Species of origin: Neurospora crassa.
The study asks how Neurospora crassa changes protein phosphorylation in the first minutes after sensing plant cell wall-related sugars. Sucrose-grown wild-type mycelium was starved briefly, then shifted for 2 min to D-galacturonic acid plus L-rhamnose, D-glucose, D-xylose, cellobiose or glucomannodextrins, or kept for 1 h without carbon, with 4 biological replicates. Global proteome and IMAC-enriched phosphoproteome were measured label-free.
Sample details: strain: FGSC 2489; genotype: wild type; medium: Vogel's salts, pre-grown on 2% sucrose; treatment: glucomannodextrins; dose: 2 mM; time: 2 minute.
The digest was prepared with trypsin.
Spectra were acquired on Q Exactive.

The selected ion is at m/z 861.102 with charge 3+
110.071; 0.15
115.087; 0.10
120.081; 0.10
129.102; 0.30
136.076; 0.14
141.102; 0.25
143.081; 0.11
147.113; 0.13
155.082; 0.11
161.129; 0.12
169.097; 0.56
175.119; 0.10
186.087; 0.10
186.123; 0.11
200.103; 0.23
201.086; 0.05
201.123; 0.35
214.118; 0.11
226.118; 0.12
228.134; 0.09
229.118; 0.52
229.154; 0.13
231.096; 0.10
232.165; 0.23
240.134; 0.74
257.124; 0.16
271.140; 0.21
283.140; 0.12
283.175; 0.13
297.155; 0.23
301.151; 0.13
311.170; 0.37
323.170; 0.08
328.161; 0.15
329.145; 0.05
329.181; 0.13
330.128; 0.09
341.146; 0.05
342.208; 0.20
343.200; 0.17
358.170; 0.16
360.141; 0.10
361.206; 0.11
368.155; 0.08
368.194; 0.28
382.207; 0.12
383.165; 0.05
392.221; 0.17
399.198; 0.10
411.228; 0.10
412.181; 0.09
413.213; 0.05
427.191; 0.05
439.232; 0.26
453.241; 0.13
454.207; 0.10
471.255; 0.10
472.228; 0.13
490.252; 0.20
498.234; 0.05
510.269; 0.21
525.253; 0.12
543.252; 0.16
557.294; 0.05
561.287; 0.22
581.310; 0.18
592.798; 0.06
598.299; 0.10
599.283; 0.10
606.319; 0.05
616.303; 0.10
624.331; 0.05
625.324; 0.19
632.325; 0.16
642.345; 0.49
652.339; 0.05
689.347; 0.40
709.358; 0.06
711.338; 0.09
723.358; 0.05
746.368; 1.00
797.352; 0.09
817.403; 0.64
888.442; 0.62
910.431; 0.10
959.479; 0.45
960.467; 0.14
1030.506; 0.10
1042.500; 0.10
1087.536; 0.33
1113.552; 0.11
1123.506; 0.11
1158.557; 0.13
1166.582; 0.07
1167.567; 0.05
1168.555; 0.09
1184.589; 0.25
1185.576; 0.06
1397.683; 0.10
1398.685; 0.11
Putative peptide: DLLSNVGSGGAAAAPAAAGAAAAGGAAEE(+14.02)AK (0.60) / DLLSNVGSGGAAAAPAAAGAAAAGGAAE(+14.02)EAK (0.10)
Peaks accounted for under the best match: 115.087 int. AA-CO; 129.102 y1-H2O; 141.102 int. AP-CO; 143.081 int. AA; 147.113 y1; 169.097 int. AP; 186.087 int. GGA; 186.123 int. NV-CO; 200.103 int. GAA; 201.086 int. AE; 201.123 a2; 214.118 int. NV; 229.118 b2; 240.134 int. AAP; 257.124 int. GGAA; 271.140 int. NVG; 283.140 int. SNV-H2O; 301.151 int. SNV; 311.170 int. AAAP; 329.145 int. GAAE; 343.200 y3-H2O; 358.170 int. SNVG; 361.206 y3; 368.194 int. PAAAG; 411.228 b4-H2O; 439.232 int. PAAAGA; 490.252 y4; 561.287 y5; 624.331 b6-H2O; 625.324 b6-NH3; 632.325 y6; 642.345 b6; 689.347 y7; 746.368 y8; 817.403 y9; 888.442 y10; 959.479 y11; 1030.506 y12; 1087.536 y13; 1113.552 b13; 1166.582 b14-H2O; 1167.567 b14-NH3; 1184.589 b14